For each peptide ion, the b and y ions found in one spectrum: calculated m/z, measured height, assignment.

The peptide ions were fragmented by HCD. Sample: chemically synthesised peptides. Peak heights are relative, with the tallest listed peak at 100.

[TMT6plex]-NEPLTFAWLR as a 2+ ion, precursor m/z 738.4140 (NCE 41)
```
175.119 / 93 [y1]
288.203 / 13 [y2]
344.213 / 74 [b1]
473.256 / 91 [b2]
474.282 / 13 [y3]
502.290 / 6 [y8(2+)]
545.319 / 13 [y4]
570.308 / 23 [b3]
683.393 / 32 [b4]
692.388 / 11 [y5]
784.440 / 49 [b5]
793.436 / 17 [y6]
906.520 / 8 [y7]
931.509 / 32 [b6]
1002.546 / 44 [b7]
1003.572 / 100 [y8]
1132.615 / 12 [y9]
1188.625 / 5 [b8]
1301.709 / 11 [b9]
```

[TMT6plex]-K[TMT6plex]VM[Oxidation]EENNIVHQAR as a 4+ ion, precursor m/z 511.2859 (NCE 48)
```
175.119 / 57 [y1]
246.156 / 26 [y2]
256.140 / 33 [y4(2+)]
294.218 / 29 [b1(2+)]
305.675 / 4 [y5(2+)]
343.752 / 47 [b2(2+)]
362.217 / 2 [y6(2+)]
374.215 / 51 [y3]
417.270 / 23 [b3(2+)]
419.238 / 1 [y7(2+)]
481.791 / 19 [b4(2+)]
511.274 / 100 [y4]
546.312 / 18 [b5(2+)]
587.428 / 9 [b1]
603.334 / 20 [b6(2+)]
610.342 / 54 [y5]
660.355 / 10 [b7(2+)]
686.497 / 2 [b2]
723.426 / 5 [y6]
837.469 / 2 [y7]
951.512 / 1 [y8]
1080.554 / 1 [y9]
```

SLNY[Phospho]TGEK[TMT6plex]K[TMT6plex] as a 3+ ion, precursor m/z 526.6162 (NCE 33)
```
201.123 / 18 [b2]
315.166 / 4 [b3]
367.270 / 10 [y2(2+)]
376.276 / 14 [y1]
431.792 / 5 [y3(2+)]
460.302 / 42 [y4(2+)]
510.826 / 76 [y5(2+)]
558.196 / 7 [b4]
632.341 / 46 [y6(2+)]
689.363 / 100 [y7(2+)]
```

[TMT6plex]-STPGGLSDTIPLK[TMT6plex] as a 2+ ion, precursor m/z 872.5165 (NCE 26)
```
317.202 / 12 [b1]
376.276 / 25 [y1]
418.250 / 50 [b2]
489.360 / 1 [y2]
572.324 / 3 [b4]
586.413 / 100 [y3]
629.346 / 3 [b5]
663.895 / 11 [y11(2+)]
699.497 / 5 [y4]
714.419 / 7 [y12(2+)]
742.430 / 7 [b6]
800.544 / 24 [y5]
829.462 / 3 [b7]
915.571 / 2 [y6]
944.489 / 20 [b8]
1002.603 / 4 [y7]
1045.536 / 7 [b9]
1158.620 / 22 [b10]
1172.709 / 1 [y9]
1326.783 / 12 [y11]
1368.757 / 3 [b12]
1427.831 / 1 [y12]
```

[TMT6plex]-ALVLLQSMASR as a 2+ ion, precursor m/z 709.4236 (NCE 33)
```
175.119 / 53 [y1]
262.151 / 8 [y2]
301.207 / 100 [b1]
333.188 / 10 [y3]
414.291 / 91 [b2]
464.229 / 9 [y4]
513.360 / 82 [b3]
551.261 / 15 [y5]
626.444 / 61 [b4]
679.319 / 22 [y6]
739.528 / 39 [b5]
792.403 / 28 [y7]
867.586 / 15 [b6]
905.487 / 37 [y8]
954.619 / 13 [b7]
1004.556 / 27 [y9]
1085.659 / 2 [b8]
1117.640 / 27 [y10]
1156.696 / 5 [b9]
1243.728 / 5 [b10]
```

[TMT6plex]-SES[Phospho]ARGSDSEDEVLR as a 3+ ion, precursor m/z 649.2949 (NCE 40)
```
175.119 / 100 [y1]
288.203 / 9 [y2]
317.202 / 9 [b1]
387.271 / 14 [y3]
446.245 / 11 [b2]
516.314 / 34 [y4]
631.341 / 17 [y5]
631.802 / 2 [y11(2+)]
760.384 / 7 [y6]
847.416 / 48 [y7]
962.443 / 6 [y8]
1049.475 / 5 [y9]
1106.496 / 12 [y10]
```

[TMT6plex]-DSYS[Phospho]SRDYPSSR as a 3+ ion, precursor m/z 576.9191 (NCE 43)
```
175.119 / 90 [y1]
223.622 / 15 [y4(2+)]
262.151 / 15 [y2]
345.197 / 45 [b1]
349.183 / 20 [y3]
432.229 / 37 [b2]
446.236 / 100 [y4]
484.233 / 14 [y8(2+)]
595.292 / 15 [b3]
609.299 / 85 [y5]
724.326 / 21 [y6]
```

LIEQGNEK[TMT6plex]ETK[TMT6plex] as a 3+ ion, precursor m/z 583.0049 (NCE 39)
```
227.175 / 22 [b2]
356.218 / 5 [b3]
376.276 / 14 [y1]
477.323 / 17 [y2]
482.316 / 23 [y4(2+)]
546.837 / 14 [y5(2+)]
603.858 / 18 [y6(2+)]
606.366 / 14 [y3]
632.369 / 82 [y7(2+)]
696.398 / 43 [y8(2+)]
760.920 / 100 [y9(2+)]
817.462 / 8 [y10(2+)]
```

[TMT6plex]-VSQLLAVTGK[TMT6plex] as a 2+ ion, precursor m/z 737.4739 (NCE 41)
```
329.239 / 59 [b1]
376.276 / 25 [y1]
416.271 / 41 [b2]
433.297 / 57 [y2]
534.345 / 66 [y3]
544.329 / 100 [b3]
633.413 / 32 [y4]
657.413 / 80 [b4]
704.450 / 42 [y5]
770.497 / 65 [b5]
817.534 / 26 [y6]
841.534 / 58 [b6]
930.619 / 11 [y7]
940.603 / 17 [b7]
1041.651 / 6 [b8]
1058.677 / 3 [y8]
1098.672 / 2 [b9]
1145.709 / 12 [y9]
```

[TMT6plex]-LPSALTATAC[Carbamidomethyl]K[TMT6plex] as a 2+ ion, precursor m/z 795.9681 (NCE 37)
```
343.254 / 100 [b1]
376.276 / 21 [y1]
440.307 / 3 [b2]
527.339 / 9 [b3]
536.306 / 29 [y2]
598.376 / 16 [b4]
607.344 / 25 [y3]
624.845 / 3 [y10(2+)]
708.391 / 27 [y4]
711.460 / 11 [b5]
779.428 / 22 [y5]
812.508 / 9 [b6]
880.476 / 26 [y6]
883.545 / 6 [b7]
984.593 / 5 [b8]
993.560 / 11 [y7]
1055.630 / 2 [b9]
1064.597 / 6 [y8]
1151.629 / 6 [y9]
1215.661 / 1 [b10]
1248.682 / 53 [y10]
```

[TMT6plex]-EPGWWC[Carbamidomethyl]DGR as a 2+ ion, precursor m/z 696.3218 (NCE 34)
```
175.119 / 8 [y1]
232.140 / 100 [y2]
347.167 / 4 [y3]
359.213 / 84 [b1]
456.266 / 2 [b2]
507.198 / 3 [y4]
513.287 / 7 [b3]
517.219 / 5 [y8(2+)]
693.277 / 6 [y5]
699.366 / 19 [b4]
879.357 / 2 [y6]
885.446 / 7 [b5]
936.378 / 4 [y7]
1033.431 / 48 [y8]
1045.476 / 3 [b6]
1160.503 / 18 [b7]
```

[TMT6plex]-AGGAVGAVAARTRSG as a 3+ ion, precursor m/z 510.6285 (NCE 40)
```
163.071 / 2 [y2]
301.207 / 10 [b1]
319.172 / 4 [y3]
358.229 / 4 [b2]
359.701 / 4 [y7(2+)]
409.236 / 2 [y8(2+)]
415.250 / 22 [b3]
420.220 / 14 [y4]
444.754 / 3 [y9(2+)]
473.265 / 5 [y10(2+)]
486.287 / 100 [b4]
522.799 / 3 [y11(2+)]
555.833 / 3 [b11(2+)]
558.318 / 4 [y12(2+)]
585.356 / 22 [b5]
586.828 / 6 [y13(2+)]
615.339 / 29 [y14(2+)]
642.377 / 85 [b6]
647.358 / 4 [y6]
713.414 / 60 [b7]
718.395 / 6 [y7]
812.483 / 5 [b8]
945.522 / 12 [y10]
```

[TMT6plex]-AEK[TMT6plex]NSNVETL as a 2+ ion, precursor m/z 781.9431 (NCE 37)
```
132.102 / 5 [y1]
233.150 / 11 [y2]
301.207 / 9 [b1]
430.250 / 10 [b2]
494.795 / 12 [b5(2+)]
551.816 / 100 [b6(2+)]
601.351 / 51 [b7(2+)]
665.872 / 84 [b8(2+)]
716.396 / 21 [b9(2+)]
787.508 / 2 [b3]
901.551 / 2 [b4]
988.583 / 1 [b5]
1102.626 / 6 [b6]
1133.636 / 2 [y8]
1201.694 / 2 [b7]
1262.679 / 1 [y9]
1330.737 / 2 [b8]
```